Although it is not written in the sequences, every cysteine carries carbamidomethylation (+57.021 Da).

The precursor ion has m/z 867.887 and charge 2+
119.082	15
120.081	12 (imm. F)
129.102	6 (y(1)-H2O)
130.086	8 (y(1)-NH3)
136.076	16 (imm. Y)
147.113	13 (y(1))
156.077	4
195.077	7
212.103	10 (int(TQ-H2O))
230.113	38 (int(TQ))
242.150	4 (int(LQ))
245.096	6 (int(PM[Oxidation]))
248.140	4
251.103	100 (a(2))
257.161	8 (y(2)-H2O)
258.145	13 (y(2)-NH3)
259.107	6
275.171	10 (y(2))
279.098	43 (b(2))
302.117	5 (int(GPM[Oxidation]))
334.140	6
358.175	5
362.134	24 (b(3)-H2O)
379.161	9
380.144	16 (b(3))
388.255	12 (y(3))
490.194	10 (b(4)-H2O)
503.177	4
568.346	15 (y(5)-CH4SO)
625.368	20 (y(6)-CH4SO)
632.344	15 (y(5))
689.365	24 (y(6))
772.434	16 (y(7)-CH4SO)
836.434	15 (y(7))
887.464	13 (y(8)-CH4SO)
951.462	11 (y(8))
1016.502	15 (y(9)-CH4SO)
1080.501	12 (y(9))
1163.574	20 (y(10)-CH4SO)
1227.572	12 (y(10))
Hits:
  DYTQFEDFGPM[Oxidation]LQK (99%)
Chemical formula: C78H111N17O26S
Intensity explained: 90%
Bonds covered: 11 of 13
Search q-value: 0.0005
Measured neutral mass: 1733.759 Da

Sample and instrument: Species listed for the study: Spodoptera frugiperda and Trichoplusia ni. Recorded for this sample: strain: Sf21; material: cells; extract: tryptic peptides, high pH reversed-phase prefractionated; method: MaxQuant Andromeda peak list, HCD FTMS. The peptides result from digestion with trypsin. The software merged each recognised isotope cluster into one peak at charge 1.